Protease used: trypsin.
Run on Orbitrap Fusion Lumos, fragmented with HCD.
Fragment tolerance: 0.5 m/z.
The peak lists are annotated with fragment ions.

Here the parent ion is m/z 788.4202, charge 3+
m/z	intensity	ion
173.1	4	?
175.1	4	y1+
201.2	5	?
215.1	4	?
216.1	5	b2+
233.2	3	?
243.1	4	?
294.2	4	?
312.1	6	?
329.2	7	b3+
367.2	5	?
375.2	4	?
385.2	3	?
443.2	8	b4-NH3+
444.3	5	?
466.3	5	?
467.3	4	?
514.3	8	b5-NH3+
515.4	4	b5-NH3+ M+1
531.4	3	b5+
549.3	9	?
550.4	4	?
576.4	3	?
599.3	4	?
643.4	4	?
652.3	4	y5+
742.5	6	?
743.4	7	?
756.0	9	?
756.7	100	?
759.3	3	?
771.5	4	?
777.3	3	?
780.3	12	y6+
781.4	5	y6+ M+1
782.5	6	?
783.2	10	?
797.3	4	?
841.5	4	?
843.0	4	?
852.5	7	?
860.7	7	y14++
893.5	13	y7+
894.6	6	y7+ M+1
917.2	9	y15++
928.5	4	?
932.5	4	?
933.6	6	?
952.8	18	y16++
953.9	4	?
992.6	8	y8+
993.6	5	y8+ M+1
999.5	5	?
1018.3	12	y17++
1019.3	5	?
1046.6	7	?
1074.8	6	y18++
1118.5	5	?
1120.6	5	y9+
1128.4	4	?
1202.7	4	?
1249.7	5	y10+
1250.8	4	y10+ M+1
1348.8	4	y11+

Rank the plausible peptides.
  QSIMAIQNEVEKVIQSYNIR, 0.99

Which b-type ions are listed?
b2, b3 and b5.

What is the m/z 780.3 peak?
Assignment for m/z 780.3: y6+, i.e. the last 6 residues (QSYNIR), charge 1+.

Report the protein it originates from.
Alpha-actinin-2 (ACTN2, P35609), residues 573 to 592.

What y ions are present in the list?
y1, y5, y6, y7, y8, y9, y10, y11, y14, y15, y16, y17 and y18.